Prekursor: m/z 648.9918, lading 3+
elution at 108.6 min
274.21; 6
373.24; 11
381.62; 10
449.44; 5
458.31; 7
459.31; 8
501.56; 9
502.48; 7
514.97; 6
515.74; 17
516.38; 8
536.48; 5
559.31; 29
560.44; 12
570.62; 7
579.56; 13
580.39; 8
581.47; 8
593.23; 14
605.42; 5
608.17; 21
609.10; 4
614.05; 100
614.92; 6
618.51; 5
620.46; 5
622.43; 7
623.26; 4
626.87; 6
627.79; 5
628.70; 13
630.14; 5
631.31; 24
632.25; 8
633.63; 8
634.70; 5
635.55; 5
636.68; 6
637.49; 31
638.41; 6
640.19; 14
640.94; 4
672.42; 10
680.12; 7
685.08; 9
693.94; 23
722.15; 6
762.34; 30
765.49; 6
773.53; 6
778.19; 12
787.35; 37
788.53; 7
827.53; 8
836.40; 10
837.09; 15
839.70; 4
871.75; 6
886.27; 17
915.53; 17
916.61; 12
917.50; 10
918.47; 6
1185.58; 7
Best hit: EHFSPFGDIQDIWVVR, 99%
Molecular formula: C91H129N23O25
Calculated monoisotopic mass: 1943.9530 Da
Precursor error: +0.3 ppm
Matched intensity: 36%
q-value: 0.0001
From protein: RNA-binding protein 45 (Rbm45, Q8CFD1)
Neutral mass: 1943.954 Da
Assigned peaks: 274.21: y2 | 373.24: y3 | 458.31: y7++ | 459.31: b8++ | 514.97: y8++ | 515.74: b9++ | 559.31: y4 | 560.44: y4 isotope | 579.56: b10++ | 637.49: b11++ | 672.42: y5 | 693.94: b12++ | 787.35: y6 | 788.53: y6 isotope | 836.40: b14++ | 886.27: b15++ | 915.53: y7 | 916.61: y7 isotope

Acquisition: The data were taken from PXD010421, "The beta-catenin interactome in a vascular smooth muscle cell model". Species sampled: Rattus norvegicus. The sample: strain: A10 (ATCC CRL-1476); material: aortic vascular smooth muscle cells; medium: high glucose DMEM with 10% fetal bovine serum; treatment: anti-beta-catenin antibody pull-down; extract: immunoprecipitate eluate. The enzyme used for digestion was trypsin. The instrument was LTQ Orbitrap Elite, and the fragmentation method was CID. The fragment scans are low resolution (about ±0.5 m/z).